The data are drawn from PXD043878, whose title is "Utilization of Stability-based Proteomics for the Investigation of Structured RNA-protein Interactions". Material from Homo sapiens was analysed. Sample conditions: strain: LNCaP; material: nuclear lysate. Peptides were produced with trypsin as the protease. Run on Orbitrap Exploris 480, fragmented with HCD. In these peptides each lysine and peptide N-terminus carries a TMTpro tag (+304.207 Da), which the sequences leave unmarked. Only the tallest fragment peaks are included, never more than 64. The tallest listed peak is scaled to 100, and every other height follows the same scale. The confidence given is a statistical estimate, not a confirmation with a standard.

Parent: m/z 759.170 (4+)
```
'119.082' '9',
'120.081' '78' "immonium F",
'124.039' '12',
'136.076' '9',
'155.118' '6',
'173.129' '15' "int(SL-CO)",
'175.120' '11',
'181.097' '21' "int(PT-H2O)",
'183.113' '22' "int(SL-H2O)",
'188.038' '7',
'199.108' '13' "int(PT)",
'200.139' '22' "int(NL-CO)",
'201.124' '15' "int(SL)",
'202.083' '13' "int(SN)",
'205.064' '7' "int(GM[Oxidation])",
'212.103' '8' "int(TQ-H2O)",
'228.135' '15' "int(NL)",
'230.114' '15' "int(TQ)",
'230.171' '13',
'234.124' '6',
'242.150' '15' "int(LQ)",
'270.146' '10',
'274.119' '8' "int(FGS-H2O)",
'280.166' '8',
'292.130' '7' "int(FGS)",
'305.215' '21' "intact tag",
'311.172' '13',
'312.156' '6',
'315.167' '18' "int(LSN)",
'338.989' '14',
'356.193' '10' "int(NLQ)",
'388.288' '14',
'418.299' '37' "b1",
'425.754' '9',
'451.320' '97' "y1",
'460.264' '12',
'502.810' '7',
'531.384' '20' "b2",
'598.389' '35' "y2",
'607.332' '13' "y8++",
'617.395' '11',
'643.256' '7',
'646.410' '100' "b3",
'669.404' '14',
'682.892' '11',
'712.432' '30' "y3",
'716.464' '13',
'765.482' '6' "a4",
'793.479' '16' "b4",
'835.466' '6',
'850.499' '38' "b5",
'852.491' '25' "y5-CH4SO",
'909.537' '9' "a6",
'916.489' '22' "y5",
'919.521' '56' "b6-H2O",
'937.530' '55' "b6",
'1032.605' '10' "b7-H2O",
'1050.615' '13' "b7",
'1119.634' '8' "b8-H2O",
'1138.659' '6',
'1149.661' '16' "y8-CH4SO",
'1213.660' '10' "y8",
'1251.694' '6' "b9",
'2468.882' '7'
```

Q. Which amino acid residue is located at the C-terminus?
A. Lysine, K.

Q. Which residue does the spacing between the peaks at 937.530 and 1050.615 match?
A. A residue mass of 113.084, that of leucine or isoleucine (L/I), matches the observed gap of 113.085.

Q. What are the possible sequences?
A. LLDFGSLSNLQVTQPTVGM[Oxidation]NFK (99%)

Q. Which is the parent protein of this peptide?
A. Small ribosomal subunit protein eS17 (RPS17, P08708), residues 108 to 129.

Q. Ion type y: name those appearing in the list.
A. y1, y2, y3, y5 and y8.

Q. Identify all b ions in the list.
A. b1, b2, b3, b4, b5, b6, b7 and b9.

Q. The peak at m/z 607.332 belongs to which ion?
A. At m/z 607.332 the ion is y8++, which denotes the last 8 residues (PTVGMNFK), charge 2+.